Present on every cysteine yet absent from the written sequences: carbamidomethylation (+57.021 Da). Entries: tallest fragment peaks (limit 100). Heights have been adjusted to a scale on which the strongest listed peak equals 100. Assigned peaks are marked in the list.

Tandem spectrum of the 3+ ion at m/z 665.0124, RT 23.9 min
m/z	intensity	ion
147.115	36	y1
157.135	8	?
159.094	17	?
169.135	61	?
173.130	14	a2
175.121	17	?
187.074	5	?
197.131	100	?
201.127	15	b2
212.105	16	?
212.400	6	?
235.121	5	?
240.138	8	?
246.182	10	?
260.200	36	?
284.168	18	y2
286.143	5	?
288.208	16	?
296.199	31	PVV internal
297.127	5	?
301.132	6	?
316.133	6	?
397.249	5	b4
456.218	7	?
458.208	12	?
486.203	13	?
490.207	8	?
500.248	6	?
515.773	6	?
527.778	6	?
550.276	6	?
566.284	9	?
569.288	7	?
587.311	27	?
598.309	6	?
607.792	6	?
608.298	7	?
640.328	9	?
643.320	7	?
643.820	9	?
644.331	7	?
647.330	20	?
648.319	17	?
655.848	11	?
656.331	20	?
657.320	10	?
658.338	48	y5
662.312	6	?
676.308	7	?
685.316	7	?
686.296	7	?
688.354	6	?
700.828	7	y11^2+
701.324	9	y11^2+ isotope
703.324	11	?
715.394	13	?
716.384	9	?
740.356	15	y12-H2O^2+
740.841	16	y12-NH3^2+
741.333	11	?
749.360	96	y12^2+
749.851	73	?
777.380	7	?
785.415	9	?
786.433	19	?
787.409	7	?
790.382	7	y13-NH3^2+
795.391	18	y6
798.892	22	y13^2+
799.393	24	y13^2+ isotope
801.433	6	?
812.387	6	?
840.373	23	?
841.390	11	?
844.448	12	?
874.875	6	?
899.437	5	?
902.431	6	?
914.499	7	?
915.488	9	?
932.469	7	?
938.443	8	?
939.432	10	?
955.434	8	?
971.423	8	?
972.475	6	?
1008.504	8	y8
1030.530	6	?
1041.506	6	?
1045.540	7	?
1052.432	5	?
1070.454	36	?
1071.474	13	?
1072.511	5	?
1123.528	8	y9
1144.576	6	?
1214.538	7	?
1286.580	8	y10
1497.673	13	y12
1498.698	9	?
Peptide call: LSPVVPNYDNVHPNYHK (near certain)
Mods: none; Mass error: +15.0 ppm; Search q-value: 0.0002; From protein: Eukaryotic translation initiation factor 3 subunit L (EIF3L, Q9Y262); Precursor neutral mass: 1992.015 Da; Residues the ladder does not order: L1-S2, P3-V4, N10-V11, P13-Y15

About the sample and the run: The sample was taken from Homo sapiens. Recorded for this sample: strain: HK-2; material: cells. The protein sample was treated with trypsin for digestion. Fragmentation by HCD; spectra measured on Q Exactive.